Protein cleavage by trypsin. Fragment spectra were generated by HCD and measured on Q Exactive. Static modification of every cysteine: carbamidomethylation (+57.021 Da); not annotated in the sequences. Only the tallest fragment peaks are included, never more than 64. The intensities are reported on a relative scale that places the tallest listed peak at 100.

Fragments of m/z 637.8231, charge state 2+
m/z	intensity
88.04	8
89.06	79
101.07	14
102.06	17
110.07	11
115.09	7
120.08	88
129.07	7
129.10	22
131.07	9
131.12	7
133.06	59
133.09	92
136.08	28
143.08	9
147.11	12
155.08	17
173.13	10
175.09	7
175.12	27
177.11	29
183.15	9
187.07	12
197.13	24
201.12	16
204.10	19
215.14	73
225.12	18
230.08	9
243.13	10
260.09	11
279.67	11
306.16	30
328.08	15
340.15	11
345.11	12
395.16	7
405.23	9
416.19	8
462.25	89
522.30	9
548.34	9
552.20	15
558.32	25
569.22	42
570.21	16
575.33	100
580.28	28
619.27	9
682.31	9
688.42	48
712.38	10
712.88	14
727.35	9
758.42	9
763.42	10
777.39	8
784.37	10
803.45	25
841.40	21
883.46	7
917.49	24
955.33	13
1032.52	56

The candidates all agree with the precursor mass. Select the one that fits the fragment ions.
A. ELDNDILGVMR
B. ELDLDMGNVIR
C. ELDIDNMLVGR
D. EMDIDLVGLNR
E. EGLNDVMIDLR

(A)
Compare the matched b and y ions: 10 for A, 6 for B, 5 for C, 3 for D and 2 for E.

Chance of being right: 99%
Ions assigned: 175.12 -> y1, 306.16 -> y2, 405.23 -> y3, 462.25 -> y4, 575.33 -> y5, 688.42 -> y6, 803.45 -> y7, 917.49 -> y8, 1032.52 -> y9, 243.13 -> b2, 225.12 -> b2-H2O, 340.15 -> b3-H2O, 569.22 -> b5-H2O, 682.31 -> b6-H2O, 102.06 -> a1, 215.14 -> a2, 230.08 -> DN internal, 345.11 -> DND internal, 88.04 -> Imm-D